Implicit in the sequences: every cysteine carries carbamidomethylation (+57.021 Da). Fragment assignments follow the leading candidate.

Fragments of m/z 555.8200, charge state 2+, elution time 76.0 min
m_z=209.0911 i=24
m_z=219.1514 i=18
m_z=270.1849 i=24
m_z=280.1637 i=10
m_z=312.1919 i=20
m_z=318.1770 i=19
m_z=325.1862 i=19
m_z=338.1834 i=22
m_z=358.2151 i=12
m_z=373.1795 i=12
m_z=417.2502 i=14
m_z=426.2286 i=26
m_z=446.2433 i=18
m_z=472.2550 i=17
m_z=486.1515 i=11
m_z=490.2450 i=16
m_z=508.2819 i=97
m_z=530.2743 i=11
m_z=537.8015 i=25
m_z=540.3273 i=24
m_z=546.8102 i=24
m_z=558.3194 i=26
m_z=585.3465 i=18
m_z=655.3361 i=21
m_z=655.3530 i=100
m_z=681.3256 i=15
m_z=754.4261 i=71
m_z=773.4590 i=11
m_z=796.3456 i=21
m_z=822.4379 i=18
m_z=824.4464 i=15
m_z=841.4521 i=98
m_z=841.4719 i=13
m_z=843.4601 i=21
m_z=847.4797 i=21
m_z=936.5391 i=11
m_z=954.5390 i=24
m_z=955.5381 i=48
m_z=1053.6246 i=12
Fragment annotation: 338.1834 = y2 | 508.2819 = y4 | 655.3530 = y5 | 754.4261 = y6 | 841.4521 = y7 | 954.5390 = y8 | 1053.6246 = y9 | 270.1849 = b3 | 773.4590 = b8 | 824.4464 = y7-17 | 936.5391 = y8-18 | 585.3465 = b6-18 | 546.8102 = precursor-18(2+) | 417.2502 = internal VFGL
Top candidate: GVLSVFGLYR [near certain, 99%]
Modifications: none; Chemical formula: C53H83N13O13; Calculated mass: 1109.6233 Da; Precursor error: +1.9 ppm; Bonds covered: 7 of 9; Stretches of unproven order: G7-L8, Y9-R10

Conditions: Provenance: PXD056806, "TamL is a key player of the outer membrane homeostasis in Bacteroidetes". The sample material stems from Flavobacterium johnsoniae. The sample: medium: CYE medium. The peptides come from proteins digested with trypsin. Analysis was carried out on timsTOF Pro.